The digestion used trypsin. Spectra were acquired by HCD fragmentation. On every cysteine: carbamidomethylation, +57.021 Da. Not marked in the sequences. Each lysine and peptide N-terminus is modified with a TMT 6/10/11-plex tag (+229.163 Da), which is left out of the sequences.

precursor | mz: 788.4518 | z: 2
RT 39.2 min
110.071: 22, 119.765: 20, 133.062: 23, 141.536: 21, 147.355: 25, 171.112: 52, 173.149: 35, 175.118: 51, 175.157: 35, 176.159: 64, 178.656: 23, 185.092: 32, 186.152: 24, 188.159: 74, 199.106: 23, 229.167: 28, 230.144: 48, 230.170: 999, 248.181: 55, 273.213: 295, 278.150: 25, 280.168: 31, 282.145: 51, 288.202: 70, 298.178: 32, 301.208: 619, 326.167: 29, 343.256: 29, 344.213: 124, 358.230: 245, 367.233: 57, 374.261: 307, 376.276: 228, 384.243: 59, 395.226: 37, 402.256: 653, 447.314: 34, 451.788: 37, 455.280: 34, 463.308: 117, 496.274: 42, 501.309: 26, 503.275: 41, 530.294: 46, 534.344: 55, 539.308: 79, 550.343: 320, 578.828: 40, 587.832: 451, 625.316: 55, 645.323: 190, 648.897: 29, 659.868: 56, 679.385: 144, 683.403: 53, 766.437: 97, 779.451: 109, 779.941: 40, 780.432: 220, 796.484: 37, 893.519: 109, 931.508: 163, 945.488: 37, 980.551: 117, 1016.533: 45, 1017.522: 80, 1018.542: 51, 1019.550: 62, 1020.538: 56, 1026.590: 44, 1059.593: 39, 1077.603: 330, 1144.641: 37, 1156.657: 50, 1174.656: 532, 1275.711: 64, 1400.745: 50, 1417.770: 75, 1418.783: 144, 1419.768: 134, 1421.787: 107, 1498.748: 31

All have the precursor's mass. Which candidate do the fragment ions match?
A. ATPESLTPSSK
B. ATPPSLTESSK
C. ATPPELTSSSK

ATPPSLTESSK, candidate B.

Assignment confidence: near certain, 99%
Ion assignments: int PS at 185.092 | intact tag at 230.170 | a1+ at 273.213 | int PSL-H2O at 280.168 | int PPS at 282.145 | int PSL at 298.178 | b1+ at 301.208 | a2+ at 374.261 | y1+ at 376.276 | b2-H2O+ at 384.243 | b2+ at 402.256 | y2+ at 463.308 | y8-H2O++ at 530.294 | y8++ at 539.308 | y3+ at 550.343 | y9-H2O++ at 578.828 | y9++ at 587.832 | y4+ at 679.385 | b5+ at 683.403 | precursor-H2O++ at 779.451 | precursor-NH3++ at 779.941 | y5+ at 780.432 | b6+ at 796.484 | y6+ at 893.519 | y7+ at 980.551 | y8-H2O+ at 1059.593 | y8+ at 1077.603 | y9-H2O+ at 1156.657 | y9+ at 1174.656 | y10+ at 1275.711